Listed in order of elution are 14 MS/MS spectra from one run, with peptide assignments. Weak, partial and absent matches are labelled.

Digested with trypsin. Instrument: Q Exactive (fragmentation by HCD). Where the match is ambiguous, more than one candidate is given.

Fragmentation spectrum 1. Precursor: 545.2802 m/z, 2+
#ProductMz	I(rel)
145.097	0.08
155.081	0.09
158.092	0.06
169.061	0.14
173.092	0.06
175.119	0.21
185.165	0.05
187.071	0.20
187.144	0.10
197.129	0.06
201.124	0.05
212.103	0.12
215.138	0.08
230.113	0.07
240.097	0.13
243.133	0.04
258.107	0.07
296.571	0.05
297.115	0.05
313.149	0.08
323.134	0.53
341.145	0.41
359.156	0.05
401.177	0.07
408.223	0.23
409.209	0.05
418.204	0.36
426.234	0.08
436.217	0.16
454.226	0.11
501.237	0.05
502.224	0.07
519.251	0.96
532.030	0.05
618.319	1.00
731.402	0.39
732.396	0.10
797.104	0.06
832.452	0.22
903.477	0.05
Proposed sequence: EGATVITGGER
Reliability: 0.60
Not ruled out: EGATIVTGGER (0.40)
These differ by one swap of neighbours.
Fragment assignments (first sequence):
- 145.10: internal AT-CO
- 155.08: internal AT-H2O
- 158.09: y1-NH3+
- 169.06: b2-H2O+
- 173.09: internal AT
- 175.12: y1+
- 187.07: b2+
- 187.14: internal IT-CO
- 197.13: internal IT-H2O
- 201.12: internal TV
- 215.14: internal IT
- 230.11: a3+
- 240.10: b3-H2O+
- 258.11: b3+
- 341.15: b4-H2O+
- 359.16: b4+
- 401.18: y4-NH3+
- 418.20: y4+
- 501.24: y5-H2O+
- 502.22: y5-NH3+
- 519.25: y5+
- 731.40: y7+
- 832.45: y8+

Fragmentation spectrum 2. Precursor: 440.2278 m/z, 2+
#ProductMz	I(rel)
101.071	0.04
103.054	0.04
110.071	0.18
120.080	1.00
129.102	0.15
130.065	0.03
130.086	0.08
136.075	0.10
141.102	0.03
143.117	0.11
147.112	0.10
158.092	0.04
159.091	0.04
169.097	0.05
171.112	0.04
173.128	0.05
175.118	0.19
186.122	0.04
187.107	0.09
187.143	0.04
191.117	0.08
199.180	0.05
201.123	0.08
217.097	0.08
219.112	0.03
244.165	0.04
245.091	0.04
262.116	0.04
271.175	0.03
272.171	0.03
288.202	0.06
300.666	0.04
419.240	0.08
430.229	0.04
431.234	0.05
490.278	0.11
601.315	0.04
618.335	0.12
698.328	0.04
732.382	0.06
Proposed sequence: FNQAMLR
Reliability: 0.99
Not ruled out: none
Explained intensity: 52%
Residues the ladder does not order: none
Fragment assignments:
- 101.07: Imm-Q
- 120.08: Imm-F
- 158.09: y1-NH3+
- 175.12: y1+
- 245.09: b2-NH3+
- 262.12: b2+
- 271.18: y2-NH3+
- 288.20: y2+
- 419.24: y3+
- 490.28: y4+
- 601.32: y5-NH3+
- 618.34: y5+
- 732.38: y6+

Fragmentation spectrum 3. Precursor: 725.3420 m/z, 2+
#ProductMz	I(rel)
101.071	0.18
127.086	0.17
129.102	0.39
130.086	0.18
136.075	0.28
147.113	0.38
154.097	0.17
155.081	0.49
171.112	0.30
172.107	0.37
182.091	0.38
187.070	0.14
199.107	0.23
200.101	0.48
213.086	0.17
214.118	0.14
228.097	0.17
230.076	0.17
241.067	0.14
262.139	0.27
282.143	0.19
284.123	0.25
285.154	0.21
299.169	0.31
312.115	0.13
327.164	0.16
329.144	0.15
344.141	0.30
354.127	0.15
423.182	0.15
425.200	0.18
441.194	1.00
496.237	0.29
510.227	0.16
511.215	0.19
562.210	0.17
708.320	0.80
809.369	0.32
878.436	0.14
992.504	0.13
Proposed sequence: QAVNDITPDAYDK
Reliability: 0.99
Not ruled out: none
Explained intensity: 69%
Residues the ladder does not order: Q1-A2, N4-I6, P8-D9
Fragment assignments:
- 101.07: a1+
- 129.10: y1-H2O+
- 130.09: y1-NH3+
- 136.08: Imm-Y
- 147.11: y1+
- 171.11: internal AV
- 172.11: a2+
- 182.09: b2-H2O+
- 187.07: internal DA
- 199.11: internal TP
- 200.10: b2+
- 213.09: internal PD
- 214.12: internal VN
- 230.08: internal ND
- 262.14: y2+
- 282.14: b3-NH3+
- 284.12: internal PDA
- 285.15: internal AVN
- 299.17: b3+
- 329.14: internal VND
- 425.20: y3+
- 496.24: y4+
- 510.23: b5-H2O+
- 511.22: b5-NH3+
- 562.21: internal PDAYD
- 708.32: y6+
- 809.37: y7+

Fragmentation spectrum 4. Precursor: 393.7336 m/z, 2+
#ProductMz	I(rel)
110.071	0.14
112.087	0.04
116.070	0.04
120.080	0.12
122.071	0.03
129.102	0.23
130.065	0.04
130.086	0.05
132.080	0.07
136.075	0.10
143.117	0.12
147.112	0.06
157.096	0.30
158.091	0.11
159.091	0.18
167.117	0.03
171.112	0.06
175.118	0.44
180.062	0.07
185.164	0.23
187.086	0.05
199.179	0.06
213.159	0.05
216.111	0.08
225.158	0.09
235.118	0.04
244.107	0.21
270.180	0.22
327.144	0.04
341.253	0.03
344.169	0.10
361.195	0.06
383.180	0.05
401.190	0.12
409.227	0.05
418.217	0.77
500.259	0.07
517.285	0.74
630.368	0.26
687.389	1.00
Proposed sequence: VGLVGWR
Reliability: 0.99
Not ruled out: none
Explained intensity: 82%
Residues the ladder does not order: none
Fragment assignments:
- 112.09: Imm-R-NH3
- 129.10: a2+
- 143.12: internal GL-CO
- 157.10: b2+
- 158.09: y1-NH3+
- 159.09: Imm-W
- 171.11: internal GL
- 175.12: y1+
- 185.16: internal LV-CO
- 213.16: internal LV
- 216.11: internal GW-CO
- 244.11: internal GW
- 270.18: b3+
- 344.17: y2-NH3+
- 361.20: y2+
- 401.19: y3-NH3+
- 418.22: y3+
- 500.26: y4-NH3+
- 517.29: y4+
- 630.37: y5+
- 687.39: y6+

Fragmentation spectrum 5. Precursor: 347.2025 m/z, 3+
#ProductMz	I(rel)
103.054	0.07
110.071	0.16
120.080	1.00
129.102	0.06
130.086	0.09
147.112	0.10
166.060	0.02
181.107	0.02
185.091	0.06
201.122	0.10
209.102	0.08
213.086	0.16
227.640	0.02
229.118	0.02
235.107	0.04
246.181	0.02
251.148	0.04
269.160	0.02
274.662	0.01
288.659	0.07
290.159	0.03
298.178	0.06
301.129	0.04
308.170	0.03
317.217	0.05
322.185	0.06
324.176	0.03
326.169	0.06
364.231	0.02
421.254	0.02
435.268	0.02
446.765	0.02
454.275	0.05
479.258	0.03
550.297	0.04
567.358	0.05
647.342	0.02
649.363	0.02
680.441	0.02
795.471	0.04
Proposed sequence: FPDIIHAVK
Reliability: 0.99
Not ruled out: none
Explained intensity: 85%
Residues the ladder does not order: none
Fragment assignments:
- 110.07: Imm-H
- 120.08: Imm-F
- 129.10: y1-H2O+
- 130.09: y1-NH3+
- 147.11: y1+
- 181.11: internal HA-CO
- 185.09: internal PD-CO
- 201.12: internal DI-CO
- 209.10: internal HA
- 213.09: internal PD
- 227.64: y4++
- 229.12: internal DI
- 246.18: y2+
- 251.15: internal IH
- 298.18: y8+++
- 308.17: internal HAV
- 317.22: y3+
- 322.19: internal IHA
- 326.17: internal PDI
- 364.23: internal IIH
- 421.25: internal IHAV
- 435.27: internal IIHA
- 446.77: y8++
- 454.28: y4+
- 479.26: internal DIIH
- 567.36: y5+
- 680.44: y6+
- 795.47: y7+

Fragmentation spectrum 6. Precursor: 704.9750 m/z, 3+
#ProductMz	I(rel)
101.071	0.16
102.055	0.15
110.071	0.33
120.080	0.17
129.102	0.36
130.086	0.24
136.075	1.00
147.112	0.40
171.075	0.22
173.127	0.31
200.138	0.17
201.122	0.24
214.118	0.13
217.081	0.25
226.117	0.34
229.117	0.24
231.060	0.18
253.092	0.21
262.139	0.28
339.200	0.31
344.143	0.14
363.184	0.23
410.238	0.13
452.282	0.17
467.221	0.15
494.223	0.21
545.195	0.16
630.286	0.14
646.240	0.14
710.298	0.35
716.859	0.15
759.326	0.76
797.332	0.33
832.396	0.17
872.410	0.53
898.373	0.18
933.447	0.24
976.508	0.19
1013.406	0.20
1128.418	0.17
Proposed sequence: ITHDYEIIDDTSSEMTDK
Reliability: 0.99
Not ruled out: none
Explained intensity: 71%
Residues the ladder does not order: I1-D4, S13-E14
Fragment assignments:
- 102.06: Imm-E
- 110.07: Imm-H
- 129.10: y1-H2O+
- 130.09: y1-NH3+
- 136.08: Imm-Y
- 147.11: y1+
- 201.12: internal ID-CO
- 217.08: internal DT
- 229.12: internal ID
- 231.06: internal DD
- 253.09: internal HD
- 262.14: y2+
- 344.14: internal IDD
- 363.18: y3+
- 467.22: b4+
- 494.22: y4+
- 545.20: internal HDYE
- 630.29: b5+
- 710.30: y6+
- 759.33: b6+
- 797.33: y7+
- 872.41: b7+
- 898.37: y8+
- 1013.41: y9+
- 1128.42: y10+

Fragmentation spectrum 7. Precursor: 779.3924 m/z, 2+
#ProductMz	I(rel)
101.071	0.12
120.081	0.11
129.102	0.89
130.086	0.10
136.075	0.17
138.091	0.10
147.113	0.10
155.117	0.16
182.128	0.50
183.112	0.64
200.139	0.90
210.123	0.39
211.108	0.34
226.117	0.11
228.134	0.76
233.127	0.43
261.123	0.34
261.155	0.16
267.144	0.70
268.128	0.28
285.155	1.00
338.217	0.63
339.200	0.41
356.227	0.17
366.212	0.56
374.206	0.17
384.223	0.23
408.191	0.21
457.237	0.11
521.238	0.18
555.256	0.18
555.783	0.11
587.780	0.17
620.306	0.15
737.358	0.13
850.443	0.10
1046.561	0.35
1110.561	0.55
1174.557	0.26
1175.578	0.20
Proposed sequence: QVGVPYIM[Oxidation]VFM[Oxidation]NK
Reliability: 0.99
Not ruled out: none
Explained intensity: 76%
Residues the ladder does not order: Q1-V2, P5-V9
Fragment assignments:
- 101.07: a1+
- 120.08: Imm-F
- 129.10: y1-H2O+
- 130.09: y1-NH3+
- 136.08: Imm-Y
- 147.11: y1+
- 200.14: a2+
- 210.12: b2-H2O+
- 211.11: b2-NH3+
- 228.13: b2+
- 233.13: internal PY-CO
- 261.12: internal PY
- 261.16: y2+
- 267.14: b3-H2O+
- 268.13: b3-NH3+
- 285.16: b3+
- 356.23: a4+
- 366.21: b4-H2O+
- 374.21: internal PYI
- 384.22: b4+
- 408.19: y3+
- 521.24: internal PYIM[Oxidation]
- 555.26: y4+
- 555.78: y9-CH4SO++
- 587.78: y9++
- 620.31: internal PYIM[Oxidation]V
- 737.36: y6-CH4SO+
- 850.44: y7-CH4SO+
- 1110.56: y9-CH4SO+
- 1174.56: y9+

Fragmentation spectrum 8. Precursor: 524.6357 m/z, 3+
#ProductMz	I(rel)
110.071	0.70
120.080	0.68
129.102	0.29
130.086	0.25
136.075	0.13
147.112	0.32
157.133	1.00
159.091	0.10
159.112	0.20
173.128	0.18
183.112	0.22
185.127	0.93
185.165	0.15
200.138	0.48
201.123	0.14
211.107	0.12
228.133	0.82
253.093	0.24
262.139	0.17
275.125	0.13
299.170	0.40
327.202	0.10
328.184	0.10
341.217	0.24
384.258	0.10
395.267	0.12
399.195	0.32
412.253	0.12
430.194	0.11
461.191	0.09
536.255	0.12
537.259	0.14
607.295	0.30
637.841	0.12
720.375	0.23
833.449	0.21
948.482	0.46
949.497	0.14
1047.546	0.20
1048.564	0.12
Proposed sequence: IALNLVDIIAHHDK
Reliability: 0.99
Not ruled out: none
Explained intensity: 76%
Residues the ladder does not order: I1-A2
Fragment assignments:
- 110.07: Imm-H
- 129.10: y1-H2O+
- 130.09: y1-NH3+
- 147.11: y1+
- 157.13: a2+
- 185.13: b2+
- 200.14: internal LN-CO
- 228.13: internal LN
- 253.09: internal HD
- 262.14: y2+
- 275.13: internal HH
- 299.17: internal ALN
- 327.20: internal NLV
- 328.18: internal LVD
- 341.22: internal LNL
- 384.26: a4+
- 399.20: y3+
- 412.25: b4+
- 536.26: y4+
- 607.30: y5+
- 637.84: y11++
- 720.38: y6+
- 833.45: y7+
- 948.48: y8+
- 1047.55: y9+

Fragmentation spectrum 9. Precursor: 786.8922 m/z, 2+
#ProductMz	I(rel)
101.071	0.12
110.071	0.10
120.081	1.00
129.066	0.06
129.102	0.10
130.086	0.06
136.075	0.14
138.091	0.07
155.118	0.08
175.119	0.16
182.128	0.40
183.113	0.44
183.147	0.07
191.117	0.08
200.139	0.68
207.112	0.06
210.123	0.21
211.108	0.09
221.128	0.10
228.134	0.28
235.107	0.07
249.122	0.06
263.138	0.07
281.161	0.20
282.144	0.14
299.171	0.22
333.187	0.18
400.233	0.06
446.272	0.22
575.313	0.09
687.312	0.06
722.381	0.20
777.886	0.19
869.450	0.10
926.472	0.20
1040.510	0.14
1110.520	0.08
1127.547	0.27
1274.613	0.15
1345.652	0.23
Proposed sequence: QVAFSNGFFEIGTR
Reliability: 0.99
Not ruled out: none
Explained intensity: 74%
Residues the ladder does not order: Q1-V2, G12-T13
Fragment assignments:
- 101.07: a1+
- 120.08: Imm-F
- 175.12: y1+
- 200.14: a2+
- 207.11: internal FS-CO
- 210.12: b2-H2O+
- 211.11: b2-NH3+
- 228.13: b2+
- 235.11: internal FS
- 281.16: b3-H2O+
- 282.14: b3-NH3+
- 299.17: b3+
- 333.19: y3+
- 446.27: y4+
- 575.31: y5+
- 687.31: b7-NH3+
- 722.38: y6+
- 777.89: precursor-H2O++
- 869.45: y7+
- 926.47: y8+
- 1040.51: y9+
- 1110.52: y10-NH3+
- 1127.55: y10+
- 1274.61: y11+
- 1345.65: y12+

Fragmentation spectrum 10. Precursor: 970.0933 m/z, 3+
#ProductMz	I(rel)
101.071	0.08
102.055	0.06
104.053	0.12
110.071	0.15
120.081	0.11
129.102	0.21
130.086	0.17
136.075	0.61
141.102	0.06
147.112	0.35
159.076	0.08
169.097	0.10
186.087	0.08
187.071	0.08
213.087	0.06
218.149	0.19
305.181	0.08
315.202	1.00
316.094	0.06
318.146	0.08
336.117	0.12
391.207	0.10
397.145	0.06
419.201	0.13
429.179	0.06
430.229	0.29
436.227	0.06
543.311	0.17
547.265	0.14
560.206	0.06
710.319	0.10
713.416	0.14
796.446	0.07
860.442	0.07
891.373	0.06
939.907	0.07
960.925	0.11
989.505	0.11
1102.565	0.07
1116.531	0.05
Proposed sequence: GGQGNYGYNAATGEYGDMLEM[Oxidation]GILDPAK
Reliability: 0.90
Not ruled out: none
Explained intensity: 75%
Residues the ladder does not order: G1-M18, L19-E20, G22-I23
Fragment assignments:
- 101.07: Imm-Q
- 102.06: Imm-E
- 104.05: Imm-M
- 129.10: y1-H2O+
- 130.09: y1-NH3+
- 136.08: Imm-Y
- 141.10: internal PA-CO
- 147.11: y1+
- 159.08: internal TG
- 169.10: internal PA
- 186.09: internal GQ
- 187.07: internal GE
- 213.09: internal DP
- 218.15: y2+
- 315.20: y3+
- 318.15: internal M[Oxidation]GI
- 336.12: internal YGD
- 397.15: b5-NH3+
- 430.23: y4+
- 543.31: y5+
- 560.21: b6-NH3+
- 713.42: y7+
- 860.44: y8+
- 1102.57: y10+

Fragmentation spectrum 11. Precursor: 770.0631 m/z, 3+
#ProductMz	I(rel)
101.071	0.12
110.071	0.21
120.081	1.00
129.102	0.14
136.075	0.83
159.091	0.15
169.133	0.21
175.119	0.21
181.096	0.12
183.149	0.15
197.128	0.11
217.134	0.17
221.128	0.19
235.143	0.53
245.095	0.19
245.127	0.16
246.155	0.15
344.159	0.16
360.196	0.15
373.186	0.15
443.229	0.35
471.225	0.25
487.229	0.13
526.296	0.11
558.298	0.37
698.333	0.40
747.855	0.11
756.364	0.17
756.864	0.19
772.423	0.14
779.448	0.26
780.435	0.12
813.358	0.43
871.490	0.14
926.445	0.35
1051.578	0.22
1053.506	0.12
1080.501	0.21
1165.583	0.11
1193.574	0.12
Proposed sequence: RFGLEGGESFIPM[Oxidation]VNEIIQR
Reliability: 0.90
Not ruled out: none
Explained intensity: 31%
Residues the ladder does not order: R1-F10, P12-M13, N15-Q19
Fragment assignments:
- 101.07: Imm-Q
- 120.08: Imm-F
- 175.12: y1+
- 344.16: internal PM[Oxidation]V
- 526.30: y9-CH4SO++
- 558.30: y9++
- 772.42: y6+
- 871.49: y7+
- 1051.58: y9-CH4SO+
- 1080.50: b10+
- 1165.58: a11+
- 1193.57: b11+

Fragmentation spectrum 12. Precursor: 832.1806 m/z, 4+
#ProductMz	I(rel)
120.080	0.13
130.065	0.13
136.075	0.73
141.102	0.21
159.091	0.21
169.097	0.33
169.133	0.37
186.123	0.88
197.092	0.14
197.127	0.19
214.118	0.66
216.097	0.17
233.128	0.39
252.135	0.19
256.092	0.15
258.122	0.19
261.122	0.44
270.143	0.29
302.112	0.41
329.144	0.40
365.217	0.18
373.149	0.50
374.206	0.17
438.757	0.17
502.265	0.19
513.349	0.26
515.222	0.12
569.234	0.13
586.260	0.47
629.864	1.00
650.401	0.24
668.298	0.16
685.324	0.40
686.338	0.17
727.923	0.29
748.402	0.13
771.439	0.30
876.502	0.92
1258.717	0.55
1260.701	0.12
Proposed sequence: NVDWAVPYLQGYTNYSPVPATLPEHPLRK
Reliability: 0.90
Not ruled out: none
Explained intensity: 94%
Residues the ladder does not order: N1-V2, P7-Y15, P17-V18, P19-L22, P23-E24, P26-K29
Fragment assignments:
- 136.08: Imm-Y
- 141.10: internal PA-CO
- 159.09: Imm-W
- 169.10: internal PA
- 169.13: internal VP-CO
- 186.12: a2+
- 197.09: b2-NH3+
- 197.13: internal VP
- 214.12: b2+
- 216.10: internal TN
- 233.13: internal PY-CO
- 252.14: internal PAT-H2O
- 258.12: internal WA
- 261.12: internal PY
- 270.14: internal PAT
- 302.11: internal DW
- 329.14: b3+
- 365.22: internal PVPA
- 373.15: internal DWA
- 374.21: internal PYL
- 438.76: y7++
- 502.27: internal PYLQ
- 513.35: y4+
- 515.22: b4+
- 569.23: b5-NH3+
- 586.26: b5+
- 629.86: y11++
- 650.40: y5+
- 668.30: b6-NH3+
- 685.32: b6+
- 727.92: y13++
- 771.44: y14++
- 876.50: y7+
- 1258.72: y11+

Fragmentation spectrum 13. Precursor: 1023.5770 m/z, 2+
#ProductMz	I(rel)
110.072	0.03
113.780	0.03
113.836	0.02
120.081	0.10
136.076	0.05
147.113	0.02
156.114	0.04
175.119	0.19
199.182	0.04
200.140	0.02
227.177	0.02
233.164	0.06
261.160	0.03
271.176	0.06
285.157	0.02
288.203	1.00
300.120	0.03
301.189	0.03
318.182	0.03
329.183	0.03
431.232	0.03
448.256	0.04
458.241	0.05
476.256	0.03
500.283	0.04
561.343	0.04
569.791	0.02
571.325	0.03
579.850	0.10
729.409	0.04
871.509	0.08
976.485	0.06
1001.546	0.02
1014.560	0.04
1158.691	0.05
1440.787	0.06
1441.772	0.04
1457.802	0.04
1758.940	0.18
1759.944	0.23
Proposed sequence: IFGTGLPSDLLLYRPDLR
Reliability: 0.99
Not ruled out: none
Explained intensity: 83%
Residues the ladder does not order: I1-F2, T4-G5, P7-D9, L10-R14, P15-D16
Fragment assignments:
- 120.08: Imm-F
- 136.08: Imm-Y
- 175.12: y1+
- 199.18: internal LL-CO
- 227.18: internal LL
- 233.16: a2+
- 261.16: b2+
- 271.18: y2-NH3+
- 288.20: y2+
- 300.12: internal PSD
- 318.18: b3+
- 329.18: internal GTGL
- 448.26: a5+
- 458.24: b5-H2O+
- 476.26: b5+
- 500.28: y4+
- 571.33: b6-H2O+
- 579.85: y9++
- 729.41: y12++
- 1014.56: precursor-H2O++
- 1158.69: y9+
- 1440.79: y12-NH3+
- 1457.80: y12+
- 1758.94: b16+
- 1759.94: b16+ M+1

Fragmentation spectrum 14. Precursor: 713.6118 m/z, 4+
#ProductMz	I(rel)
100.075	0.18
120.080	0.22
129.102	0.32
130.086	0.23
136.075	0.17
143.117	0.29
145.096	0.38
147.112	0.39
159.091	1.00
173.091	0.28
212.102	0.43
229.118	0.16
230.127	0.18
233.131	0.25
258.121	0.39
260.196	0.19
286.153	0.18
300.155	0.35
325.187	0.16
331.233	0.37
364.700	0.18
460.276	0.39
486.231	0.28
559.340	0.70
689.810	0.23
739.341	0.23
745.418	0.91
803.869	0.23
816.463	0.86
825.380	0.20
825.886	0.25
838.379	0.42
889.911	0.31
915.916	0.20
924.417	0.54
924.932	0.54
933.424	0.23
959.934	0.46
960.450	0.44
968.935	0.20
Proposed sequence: ATPNLHTWRPC[Carbamidomethyl]DTVESAVAWVEALK
Reliability: 0.99
Not ruled out: none
Explained intensity: 83%
Residues the ladder does not order: A1-T2, P3-V14
Fragment assignments:
- 129.10: y1-H2O+
- 130.09: y1-NH3+
- 145.10: a2+
- 147.11: y1+
- 159.09: Imm-W
- 173.09: b2+
- 212.10: internal PN
- 229.12: internal VE
- 230.13: internal AW-CO
- 258.12: internal AW
- 260.20: y2+
- 286.15: internal WV
- 300.16: internal VEA
- 325.19: internal PNL
- 331.23: y3+
- 364.70: y6-NH3++
- 460.28: y4+
- 486.23: internal AWVE
- 559.34: y5+
- 745.42: y6+
- 816.46: y7+
- 825.38: b14++
- 825.89: b14++ M+1
- 889.91: b15++
- 924.42: b16-H2O++
- 924.93: b16-NH3++
- 933.42: b16++
- 959.93: b17-H2O++
- 960.45: b17-NH3++
- 968.94: b17++